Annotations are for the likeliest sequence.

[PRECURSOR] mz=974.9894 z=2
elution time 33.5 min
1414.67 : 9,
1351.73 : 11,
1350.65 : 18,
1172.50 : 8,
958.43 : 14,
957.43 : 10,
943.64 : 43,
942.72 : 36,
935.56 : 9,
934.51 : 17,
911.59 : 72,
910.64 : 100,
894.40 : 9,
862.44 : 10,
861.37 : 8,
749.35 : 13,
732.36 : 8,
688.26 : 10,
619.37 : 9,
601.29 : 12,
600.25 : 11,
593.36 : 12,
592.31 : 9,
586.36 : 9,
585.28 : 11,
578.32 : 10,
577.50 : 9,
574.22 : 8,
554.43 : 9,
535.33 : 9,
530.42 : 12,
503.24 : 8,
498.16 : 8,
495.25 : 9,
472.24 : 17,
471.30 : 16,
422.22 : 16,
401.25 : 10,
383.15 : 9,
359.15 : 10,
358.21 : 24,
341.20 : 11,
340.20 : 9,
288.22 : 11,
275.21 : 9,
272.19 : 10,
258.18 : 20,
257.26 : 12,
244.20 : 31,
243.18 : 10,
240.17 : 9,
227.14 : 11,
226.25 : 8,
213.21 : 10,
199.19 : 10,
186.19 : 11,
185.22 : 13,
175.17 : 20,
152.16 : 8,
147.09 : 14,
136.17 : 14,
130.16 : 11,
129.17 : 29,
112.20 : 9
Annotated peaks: 147.09 is y1; 275.21 is y2; 422.22 is y3; 535.33 is y4; 243.18 is b2; 585.28 is b5; 732.36 is b6; 958.43 is b8; 530.42 is b9^2; 1172.50 is b10; 1414.67 is b12; 129.17 is y1-H2O; 257.26 is y2-H2O; 258.18 is y2-NH3
Interpretation: IERGEM[+15.9949]PETLLEIM[+15.9949]QK (99%)
PTMs: oxidation on M6 and oxidation on M14
Taxon: Escherichia coli
Measured neutral mass: 1947.964 Da
Residues the ladder does not order: I1-E2, R3-E5, P7-E8, L11-E12

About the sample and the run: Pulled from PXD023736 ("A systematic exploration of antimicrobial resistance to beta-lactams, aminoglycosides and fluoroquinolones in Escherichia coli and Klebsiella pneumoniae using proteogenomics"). The sample was taken from Escherichia coli. Clinical Escherichia coli and Klebsiella pneumoniae isolates were profiled by whole genome sequencing, broth microdilution susceptibility testing and shotgun proteomics to see which antimicrobial resistance proteins can be detected by LC-MS/MS and explain resistance to beta-lactams, aminoglycosides and fluoroquinolones. Protein abundances, including porins, were compared between resistant and susceptible isolates. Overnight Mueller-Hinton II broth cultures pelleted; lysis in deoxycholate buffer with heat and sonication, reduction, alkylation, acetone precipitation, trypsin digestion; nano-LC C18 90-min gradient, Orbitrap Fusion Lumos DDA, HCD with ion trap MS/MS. Sample conditions: material: cell pellet; medium: Mueller-Hinton II broth; time: overnight culture. The protease used was trypsin. Note that the data were acquired on Orbitrap Fusion Lumos with HCD fragmentation. Fragment m/z values are accurate only to about 0.5.